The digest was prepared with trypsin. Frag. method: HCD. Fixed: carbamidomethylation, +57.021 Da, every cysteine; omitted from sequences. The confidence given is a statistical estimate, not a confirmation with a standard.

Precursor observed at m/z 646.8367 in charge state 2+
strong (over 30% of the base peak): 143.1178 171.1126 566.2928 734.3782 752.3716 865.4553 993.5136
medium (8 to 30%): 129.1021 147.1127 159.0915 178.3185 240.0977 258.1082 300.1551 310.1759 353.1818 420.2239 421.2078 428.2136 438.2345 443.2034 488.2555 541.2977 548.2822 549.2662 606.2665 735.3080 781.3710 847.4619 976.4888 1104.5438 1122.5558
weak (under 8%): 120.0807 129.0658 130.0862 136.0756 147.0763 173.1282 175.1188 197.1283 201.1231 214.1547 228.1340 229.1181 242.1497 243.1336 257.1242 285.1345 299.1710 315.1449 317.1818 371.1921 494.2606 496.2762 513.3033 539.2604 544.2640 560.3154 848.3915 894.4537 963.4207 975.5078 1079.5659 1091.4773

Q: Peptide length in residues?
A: Number of residues: 10.

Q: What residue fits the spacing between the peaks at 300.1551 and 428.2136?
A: A residue mass of 128.0586, that of glutamine (Q), matches the observed gap of 128.0585.

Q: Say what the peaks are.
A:
- y1 +K, 147.1127
- y2 +Y, 310.1759
- y3 +Q, 438.2345
- y4 +Q, 566.2928
- y5 +W, 752.3716
- y6 +L, 865.4553
- y7 +Q, 993.5136
- y8 +E, 1122.5558
- b2 +GL, 171.1126
- b3 +E, 300.1551
- b4 +Q, 428.2136
- b5 +L, 541.2977
- y1-H2O, 129.1021
- y1-NH3, 130.0862
- y3-H2O, 420.2239
- y3-NH3, 421.2078
- y4-H2O, 548.2822
- y4-NH3, 549.2662
- y7-NH3, 976.4888
- y8-H2O, 1104.5438
- a2, 143.1178
- a5, 513.3033
- int QL-CO, 214.1547
- int EQ-H2O, 240.0977
- int QL, 242.1497
- int LE, 243.1336
- int QQ, 257.1242
- int EQ, 258.1082
- int WQ, 315.1449
- int LEQ-H2O, 353.1818
- int LEQ, 371.1921
- int WQQ, 443.2034
- int WQQY, 606.2665
- imm. Y, 136.0756
- imm. W, 159.0915

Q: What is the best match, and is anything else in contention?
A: GLEQLWQQYK [99%]

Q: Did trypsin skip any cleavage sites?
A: None were missed.